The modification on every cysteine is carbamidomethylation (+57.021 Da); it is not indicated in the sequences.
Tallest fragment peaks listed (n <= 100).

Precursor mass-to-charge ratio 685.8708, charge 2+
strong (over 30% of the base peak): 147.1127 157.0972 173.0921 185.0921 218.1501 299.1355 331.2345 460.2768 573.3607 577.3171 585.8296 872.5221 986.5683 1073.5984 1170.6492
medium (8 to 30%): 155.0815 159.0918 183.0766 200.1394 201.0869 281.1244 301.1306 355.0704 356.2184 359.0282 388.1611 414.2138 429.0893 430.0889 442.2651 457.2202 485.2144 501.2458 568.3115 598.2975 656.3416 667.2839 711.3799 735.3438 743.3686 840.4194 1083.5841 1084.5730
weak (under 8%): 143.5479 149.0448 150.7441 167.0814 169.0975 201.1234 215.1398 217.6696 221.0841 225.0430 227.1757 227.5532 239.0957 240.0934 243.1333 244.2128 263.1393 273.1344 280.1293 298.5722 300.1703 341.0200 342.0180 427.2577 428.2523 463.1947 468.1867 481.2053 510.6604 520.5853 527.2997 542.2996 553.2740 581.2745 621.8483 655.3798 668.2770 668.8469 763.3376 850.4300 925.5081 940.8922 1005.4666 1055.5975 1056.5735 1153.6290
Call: EAPSNWLIEIAK
Estimated confidence: 0.99
PTMs: none
Backbone bonds with an ion: 9 of 11
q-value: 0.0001
Protein: Aminoacyl-histidine dipeptidase, putative (EHI_042170, C4M4H1)
Protein positions: 49-60
Measured neutral mass: 1369.727 Da
Explained peaks: 1073.5984 -> y9+, 585.8296 -> y10++, 173.0921 -> a2+, 218.1501 -> y2+, 573.3607 -> y5+, 986.5683 -> y8+, 872.5221 -> y7+, 299.1355 -> int(PSN), 460.2768 -> y4+, 157.0972 -> int(PS-CO), 1170.6492 -> y10+, 185.0921 -> int(PS), 147.1127 -> y1+, 577.3171 -> y10-NH3++, 331.2345 -> y3+, 281.1244 -> int(PSN-H2O), 598.2975 -> int(PSNWL), 485.2144 -> int(PSNW), 201.0869 -> b2+, 356.2184 -> int(LIE), 667.2839 -> b6-H2O+, 183.0766 -> b2-H2O+, 711.3799 -> int(PSNWLI), 442.2651 -> y4-H2O+, 388.1611 -> int(SNW), 159.0918 -> imm(W), 414.2138 -> int(NWL), 301.1306 -> int(NW), 200.1394 -> y2-H2O+, 501.2458 -> int(SNWL), 280.1293 -> b3-H2O+, 1153.6290 -> y10-NH3+, 227.1757 -> int(LI), 167.0814 -> int(PS-H2O), 243.1333 -> int(IE), 481.2053 -> b5-H2O+, 273.1344 -> int(NW-CO), 1056.5735 -> y9-NH3+, 1055.5975 -> y9-H2O+, 542.2996 -> int(WLIE), 201.1234 -> y2-NH3+, 169.0975 -> int(AP), 300.1703 -> int(WL), 427.2577 -> int(IEIA), 215.1398 -> int(IE-CO), 527.2997 -> int(NWLI), 428.2523 -> y7-NH3++

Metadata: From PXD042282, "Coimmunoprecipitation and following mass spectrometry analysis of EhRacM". The origin of the sample is Entamoeba histolytica HM-1:IMSS. Recorded for this sample: strain: HM-1:IMSS; material: trophozoites; genotype: HA-EhRacM overexpression; treatment: DSP crosslinking; medium: BIS medium; extract: anti-HA co-immunoprecipitation eluate. Proteins were proteolysed with trypsin. Mass spectrometer: Orbitrap Fusion Lumos.